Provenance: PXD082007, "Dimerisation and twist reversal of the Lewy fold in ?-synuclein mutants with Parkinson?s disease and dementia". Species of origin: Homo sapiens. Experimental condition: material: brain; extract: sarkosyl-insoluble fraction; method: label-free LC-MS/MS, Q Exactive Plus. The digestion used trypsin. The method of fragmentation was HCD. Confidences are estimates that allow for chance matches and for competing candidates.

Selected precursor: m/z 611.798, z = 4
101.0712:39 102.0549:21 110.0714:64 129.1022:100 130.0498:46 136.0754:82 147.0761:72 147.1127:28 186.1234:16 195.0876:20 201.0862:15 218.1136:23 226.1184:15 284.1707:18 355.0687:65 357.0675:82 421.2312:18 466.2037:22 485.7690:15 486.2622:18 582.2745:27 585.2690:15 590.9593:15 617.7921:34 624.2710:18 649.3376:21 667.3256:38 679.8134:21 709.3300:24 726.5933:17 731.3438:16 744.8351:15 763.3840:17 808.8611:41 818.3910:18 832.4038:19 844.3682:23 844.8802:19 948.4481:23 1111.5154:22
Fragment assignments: 129.10 y1-H2O, 136.08 immonium Y, 110.07 immonium H, 101.07 immonium Q, 667.33 b14++, 617.79 b13++, 147.11 y1, 582.27 b12++, 948.45 y8, 466.20 b5, 1111.52 y9, 649.34 y5, 102.05 immonium E, 195.09 b2, 832.40 b17-H2O++, 818.39 y14++, 421.23 y3, 624.27 b7, 284.17 y2, 763.38 y6
Rank 1: HGGVDASGKPQEAVYGQNDIHHK (0.99)
PTMs: none | Theoretical neutral mass: 2443.1629 Da | Share of listed intensity explained: 53% | From protein: Ras GTPase-activating protein-binding protein 2 (G3BP2, Q9UN86) | Location: 42-64 | Organism: Homo sapiens | Observed mass: 2443.163 Da